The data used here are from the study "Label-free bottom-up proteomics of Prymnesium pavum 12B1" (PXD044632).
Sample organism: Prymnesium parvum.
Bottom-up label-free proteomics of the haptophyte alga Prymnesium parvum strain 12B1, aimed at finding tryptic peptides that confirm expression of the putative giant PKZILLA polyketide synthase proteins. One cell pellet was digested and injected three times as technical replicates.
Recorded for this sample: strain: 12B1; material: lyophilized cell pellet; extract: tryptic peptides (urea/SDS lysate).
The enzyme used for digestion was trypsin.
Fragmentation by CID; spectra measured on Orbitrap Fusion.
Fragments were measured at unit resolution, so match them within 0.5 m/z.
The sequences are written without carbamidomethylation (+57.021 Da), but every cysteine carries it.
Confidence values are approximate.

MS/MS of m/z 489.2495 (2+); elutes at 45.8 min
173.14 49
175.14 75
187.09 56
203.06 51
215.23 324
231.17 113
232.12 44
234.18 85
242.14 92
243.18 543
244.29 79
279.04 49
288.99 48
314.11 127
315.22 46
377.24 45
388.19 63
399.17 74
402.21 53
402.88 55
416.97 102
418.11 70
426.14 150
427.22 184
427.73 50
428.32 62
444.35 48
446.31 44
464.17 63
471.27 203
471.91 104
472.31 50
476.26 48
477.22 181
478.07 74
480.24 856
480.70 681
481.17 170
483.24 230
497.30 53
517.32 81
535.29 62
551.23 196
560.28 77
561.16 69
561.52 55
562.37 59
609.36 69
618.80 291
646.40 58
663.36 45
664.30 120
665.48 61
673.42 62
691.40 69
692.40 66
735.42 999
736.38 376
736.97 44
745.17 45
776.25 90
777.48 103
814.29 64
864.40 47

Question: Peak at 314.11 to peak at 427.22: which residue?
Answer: The spacing comes out at 113.11. That corresponds to leucine or isoleucine (L/I), residue mass 113.08.

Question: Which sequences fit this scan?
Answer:
1. LEAIMDASK	99%

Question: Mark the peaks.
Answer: 735.42: y7 | 480.24: precursor-H2O^2 | 243.18: b2 | 736.38: y7 13C | 215.23: a2 | 551.23: y5 | 427.22: b4 | 314.11: b3 | 664.30: y6 | 234.18: y2 | 673.42: b6 | 665.48: y6 13C | 646.40: y6-H2O | 402.21: y4-H2O | 864.40: y8